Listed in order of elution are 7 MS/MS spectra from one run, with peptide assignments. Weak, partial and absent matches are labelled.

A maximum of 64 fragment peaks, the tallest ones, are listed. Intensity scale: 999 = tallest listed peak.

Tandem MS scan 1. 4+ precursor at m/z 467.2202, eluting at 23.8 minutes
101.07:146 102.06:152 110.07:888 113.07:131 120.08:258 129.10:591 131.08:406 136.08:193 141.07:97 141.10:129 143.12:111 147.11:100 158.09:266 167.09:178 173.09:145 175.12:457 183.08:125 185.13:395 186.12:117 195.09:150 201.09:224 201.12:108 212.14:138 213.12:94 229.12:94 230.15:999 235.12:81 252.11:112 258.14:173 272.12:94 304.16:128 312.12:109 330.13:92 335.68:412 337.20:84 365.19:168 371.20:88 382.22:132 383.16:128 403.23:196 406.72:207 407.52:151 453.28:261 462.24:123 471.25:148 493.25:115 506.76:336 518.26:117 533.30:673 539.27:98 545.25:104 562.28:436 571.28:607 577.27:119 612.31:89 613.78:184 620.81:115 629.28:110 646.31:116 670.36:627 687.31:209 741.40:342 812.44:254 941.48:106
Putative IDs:
1. HGGLQFHRDD(+57.02)QDVER (less likely, 35%)
2. HGGLQFHRD(+57.02)DQDVER (less likely, 35%)
3. HGGLQFH(+57.02)RDDQDVER (less likely, 5%)
4. something unlisted (less likely, 25%)
Matched peaks, taking the likeliest candidate:
110.07 immonium H
175.12 y1
158.09 y1-NH3
120.08 immonium F
687.31 y10++
403.23 y3
613.78 y9++
167.09 a2
365.19 b4
102.06 immonium E
407.52 b10+++
195.09 b2
101.07 immonium Q
304.16 y2
518.26 y4
646.31 y5
493.25 b5
252.11 b3
629.28 y5-NH3
545.25 y8++
337.20 a4

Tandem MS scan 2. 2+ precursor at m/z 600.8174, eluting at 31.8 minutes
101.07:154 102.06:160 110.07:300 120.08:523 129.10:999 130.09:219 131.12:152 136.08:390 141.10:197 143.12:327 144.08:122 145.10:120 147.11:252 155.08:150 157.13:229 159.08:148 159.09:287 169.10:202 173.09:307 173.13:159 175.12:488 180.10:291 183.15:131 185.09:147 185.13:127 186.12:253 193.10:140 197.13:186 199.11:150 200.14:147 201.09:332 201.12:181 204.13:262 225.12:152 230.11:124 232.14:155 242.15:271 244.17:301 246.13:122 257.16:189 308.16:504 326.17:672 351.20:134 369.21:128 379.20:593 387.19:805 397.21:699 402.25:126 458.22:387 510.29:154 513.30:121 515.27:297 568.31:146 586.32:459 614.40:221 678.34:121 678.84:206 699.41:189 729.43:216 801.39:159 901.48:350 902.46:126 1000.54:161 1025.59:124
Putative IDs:
1. AEVD(+57.02)DVIQVR (about even, 40%)
2. something unlisted (about even, 60%)
Matched peaks:
175.12 y1
901.48 y7
201.09 b2
173.09 a2
614.40 y5
729.43 y6
257.16 y2-NH3
1000.54 y8
102.06 immonium E
101.07 immonium Q
402.25 y3

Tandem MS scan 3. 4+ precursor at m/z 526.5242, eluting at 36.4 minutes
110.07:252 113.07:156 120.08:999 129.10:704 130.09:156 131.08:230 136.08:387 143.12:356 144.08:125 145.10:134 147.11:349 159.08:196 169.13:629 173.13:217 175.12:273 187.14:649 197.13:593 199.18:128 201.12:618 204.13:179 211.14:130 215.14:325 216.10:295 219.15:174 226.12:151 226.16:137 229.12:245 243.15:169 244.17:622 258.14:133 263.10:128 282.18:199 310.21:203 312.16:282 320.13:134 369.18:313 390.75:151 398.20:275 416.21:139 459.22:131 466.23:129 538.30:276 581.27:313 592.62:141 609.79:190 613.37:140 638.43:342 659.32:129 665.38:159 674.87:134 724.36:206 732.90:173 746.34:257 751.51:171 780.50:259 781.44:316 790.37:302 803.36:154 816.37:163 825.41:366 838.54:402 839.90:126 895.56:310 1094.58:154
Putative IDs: unassigned

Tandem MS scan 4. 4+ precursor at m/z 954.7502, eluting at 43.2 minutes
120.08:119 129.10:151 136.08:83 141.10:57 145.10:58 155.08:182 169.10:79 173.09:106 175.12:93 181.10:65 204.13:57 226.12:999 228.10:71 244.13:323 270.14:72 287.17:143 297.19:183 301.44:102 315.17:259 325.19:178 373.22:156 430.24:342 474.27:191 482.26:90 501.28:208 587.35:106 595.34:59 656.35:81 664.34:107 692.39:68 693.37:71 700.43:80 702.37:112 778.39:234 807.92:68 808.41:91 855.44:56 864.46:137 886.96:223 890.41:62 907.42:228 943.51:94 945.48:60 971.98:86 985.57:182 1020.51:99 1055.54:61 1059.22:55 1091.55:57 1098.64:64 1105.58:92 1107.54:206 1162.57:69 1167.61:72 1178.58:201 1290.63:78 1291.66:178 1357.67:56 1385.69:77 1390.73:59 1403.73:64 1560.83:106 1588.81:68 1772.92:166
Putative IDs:
1. ATAAPAGVPPHPQDLEFTKLPN(+0.98)GLVIASLENYAPASR as its M+2 isotope (highly likely, 90%)
Matched peaks:
226.12 b3-H2O
430.24 y4
244.13 b3
315.17 b4
778.39 y7
907.42 y8
886.96 y17++
501.28 y5
1107.54 y10
1178.58 y11
155.08 b2-H2O
325.19 int. PAGV
1291.66 y12
1772.92 y17
287.17 a4
120.08 immonium F
664.34 y6
173.09 b2
1560.83 y15
1020.51 y9
943.51 y18++
175.12 y1
482.26 int. PN(+0.98)GLV
136.08 immonium Y
169.10 int. AP
890.41 y8-NH3
595.34 int. PN(+0.98)GLVI
1390.73 y13
145.10 a2
141.10 int. AP-CO
1059.22 y29+++

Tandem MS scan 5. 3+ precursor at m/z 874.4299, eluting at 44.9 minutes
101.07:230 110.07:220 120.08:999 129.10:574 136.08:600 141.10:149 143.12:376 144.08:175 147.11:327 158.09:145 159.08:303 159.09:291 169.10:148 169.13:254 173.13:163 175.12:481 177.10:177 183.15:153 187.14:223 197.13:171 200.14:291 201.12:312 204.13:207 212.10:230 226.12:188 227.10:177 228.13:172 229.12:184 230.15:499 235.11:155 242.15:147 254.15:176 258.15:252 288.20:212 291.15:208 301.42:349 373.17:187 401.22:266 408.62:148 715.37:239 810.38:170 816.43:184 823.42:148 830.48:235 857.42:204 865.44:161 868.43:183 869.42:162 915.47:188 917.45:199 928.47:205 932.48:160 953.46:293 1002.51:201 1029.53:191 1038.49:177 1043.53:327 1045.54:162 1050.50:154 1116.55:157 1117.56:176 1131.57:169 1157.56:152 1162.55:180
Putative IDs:
1. FSLFSLGGEPGGGAAGPAGAADGATVDLR as its M+3 isotope (less likely, 30%)
2. QMTSDSAEKAIPPPEPEPAGAGQKGK (less likely, 5%)
3. something unlisted (more likely than not, 65%)
Matched peaks, taking the likeliest candidate:
120.08 immonium F
175.12 y1
953.46 y23-H2O++
288.20 y2
1045.54 y11
1116.55 y12
235.11 b2
158.09 y1-NH3

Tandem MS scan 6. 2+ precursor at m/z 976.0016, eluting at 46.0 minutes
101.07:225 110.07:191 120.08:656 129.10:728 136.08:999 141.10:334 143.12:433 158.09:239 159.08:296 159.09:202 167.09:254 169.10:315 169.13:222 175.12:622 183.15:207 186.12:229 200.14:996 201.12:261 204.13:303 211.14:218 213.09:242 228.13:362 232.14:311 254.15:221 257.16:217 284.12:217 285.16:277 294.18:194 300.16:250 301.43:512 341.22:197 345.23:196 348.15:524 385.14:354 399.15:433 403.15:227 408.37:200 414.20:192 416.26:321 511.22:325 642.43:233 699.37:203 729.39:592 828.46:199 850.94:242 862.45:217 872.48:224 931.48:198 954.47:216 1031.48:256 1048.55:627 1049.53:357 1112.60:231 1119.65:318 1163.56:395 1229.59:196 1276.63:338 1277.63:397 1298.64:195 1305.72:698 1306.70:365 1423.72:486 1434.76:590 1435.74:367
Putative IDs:
1. GDETIEGEYNTVLLAIGR as its M+1 isotope (highly likely, 90%)
Matched peaks:
136.08 immonium Y
1305.72 y12
175.12 y1
1434.76 y13
385.14 b4-H2O
416.26 y4
1119.65 y10
232.14 y2
300.16 int. IEG
158.09 y1-NH3
642.43 y6
403.15 b4
345.23 y3

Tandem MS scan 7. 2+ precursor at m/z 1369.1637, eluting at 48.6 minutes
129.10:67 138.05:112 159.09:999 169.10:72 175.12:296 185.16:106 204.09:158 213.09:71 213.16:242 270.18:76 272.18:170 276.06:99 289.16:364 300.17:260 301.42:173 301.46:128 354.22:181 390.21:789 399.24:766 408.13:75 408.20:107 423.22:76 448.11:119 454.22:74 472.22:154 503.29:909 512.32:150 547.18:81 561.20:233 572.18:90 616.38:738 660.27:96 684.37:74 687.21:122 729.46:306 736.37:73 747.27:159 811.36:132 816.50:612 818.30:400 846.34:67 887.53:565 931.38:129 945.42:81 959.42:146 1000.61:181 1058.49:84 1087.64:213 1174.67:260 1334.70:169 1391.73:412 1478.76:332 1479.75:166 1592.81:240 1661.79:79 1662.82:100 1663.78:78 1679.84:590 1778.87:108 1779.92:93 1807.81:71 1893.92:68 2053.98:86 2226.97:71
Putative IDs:
1. VLWLGDC(+57.02)DVSNSGC(+57.02)SSLASLLLTNR (more likely than not, 75%)
2. something unlisted (less likely, 25%)
Matched peaks:
159.09 immonium W
503.29 y4
390.21 y3
399.24 b3
616.38 y5
816.50 y7
1679.84 y16
887.53 y8
1391.73 y13
289.16 y2
1478.76 y14
729.46 y6
175.12 y1
300.17 int. LW
1174.67 y11
213.16 b2
1592.81 y15
1087.64 y10
1000.61 y9
272.18 int. LW-CO
1334.70 y12
472.22 int. WLGD
512.32 b4
959.42 b8
448.11 int. GDC(+57.02)D
185.16 a2
1662.82 y16-NH3
276.06 int. DC(+57.02)
2053.98 y19
1058.49 b9
684.37 b6
1893.92 y18

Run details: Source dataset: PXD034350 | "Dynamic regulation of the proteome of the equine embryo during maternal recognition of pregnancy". Sample organism: Equus caballus. Experimental condition: material: embryo (conceptus). Cleavage enzyme: trypsin. MS instrument: Q Exactive HF | fragmentation: HCD.